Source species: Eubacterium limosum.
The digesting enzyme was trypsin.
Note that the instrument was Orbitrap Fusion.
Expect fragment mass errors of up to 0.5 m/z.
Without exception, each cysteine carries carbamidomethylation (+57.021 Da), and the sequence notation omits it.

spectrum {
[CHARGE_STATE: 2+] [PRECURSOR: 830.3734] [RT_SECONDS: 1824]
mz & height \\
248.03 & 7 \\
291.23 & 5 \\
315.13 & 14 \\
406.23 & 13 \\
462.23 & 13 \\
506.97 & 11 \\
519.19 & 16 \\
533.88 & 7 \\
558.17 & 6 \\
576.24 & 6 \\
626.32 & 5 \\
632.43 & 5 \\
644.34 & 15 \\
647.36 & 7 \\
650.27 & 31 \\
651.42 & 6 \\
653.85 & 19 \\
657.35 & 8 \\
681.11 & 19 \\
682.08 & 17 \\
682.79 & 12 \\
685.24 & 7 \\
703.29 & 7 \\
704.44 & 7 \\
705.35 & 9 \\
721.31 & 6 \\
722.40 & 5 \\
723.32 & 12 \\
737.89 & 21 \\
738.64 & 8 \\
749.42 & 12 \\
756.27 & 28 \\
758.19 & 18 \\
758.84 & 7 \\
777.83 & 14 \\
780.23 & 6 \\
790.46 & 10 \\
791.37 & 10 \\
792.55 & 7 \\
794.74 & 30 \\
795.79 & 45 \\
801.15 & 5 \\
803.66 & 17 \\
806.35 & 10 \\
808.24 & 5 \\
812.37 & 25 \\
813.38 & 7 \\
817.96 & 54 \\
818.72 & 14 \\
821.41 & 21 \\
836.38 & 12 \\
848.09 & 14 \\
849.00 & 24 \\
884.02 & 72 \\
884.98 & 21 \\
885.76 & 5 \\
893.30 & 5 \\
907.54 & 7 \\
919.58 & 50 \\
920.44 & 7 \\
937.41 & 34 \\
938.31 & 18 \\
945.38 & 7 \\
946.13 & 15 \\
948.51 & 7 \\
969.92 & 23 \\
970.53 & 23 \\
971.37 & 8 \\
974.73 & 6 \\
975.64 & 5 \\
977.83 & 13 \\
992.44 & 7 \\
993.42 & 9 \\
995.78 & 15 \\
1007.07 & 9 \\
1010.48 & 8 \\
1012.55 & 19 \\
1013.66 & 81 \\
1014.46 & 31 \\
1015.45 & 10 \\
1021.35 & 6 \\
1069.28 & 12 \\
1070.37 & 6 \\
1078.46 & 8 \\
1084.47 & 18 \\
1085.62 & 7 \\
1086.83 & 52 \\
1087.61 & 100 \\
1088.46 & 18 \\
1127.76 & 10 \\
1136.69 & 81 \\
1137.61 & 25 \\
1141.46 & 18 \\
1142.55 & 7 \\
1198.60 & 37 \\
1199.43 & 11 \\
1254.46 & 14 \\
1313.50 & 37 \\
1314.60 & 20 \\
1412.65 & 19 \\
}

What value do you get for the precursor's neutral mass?
1658.732 Da [(m/z − 1.00728) × 2].

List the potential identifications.
SCVDGGFTSVMIDGSK, probability 99%

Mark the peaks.
248.03 -> b2, 291.23 -> y3, 406.23 -> y4, 462.23 -> b4, 519.19 -> b5 or y5, 558.17 -> b6-H2O, 576.24 -> b6, 650.27 -> y6, 651.42 -> y6 isotope, 657.35 -> y13++, 705.35 -> b7-H2O, 723.32 -> b7, 749.42 -> y7, 806.35 -> b8-H2O, 821.41 -> prec-H2O++, 836.38 -> y8, 893.30 -> b9-H2O, 937.41 -> y9, 938.31 -> y9 isotope, 992.44 -> b10-H2O, 1010.48 -> b10, 1084.47 -> y10, 1085.62 -> y10 isotope, 1141.46 -> b11 or y11, 1198.60 -> y12, 1199.43 -> y12 isotope, 1254.46 -> b12, 1313.50 -> y13, 1314.60 -> y13 isotope, 1412.65 -> y14

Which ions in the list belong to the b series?
b2, b4, b6, b7, b10 and b12.

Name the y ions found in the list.
y3, y4, y6, y7, y8, y9, y10, y12, y13 and y14.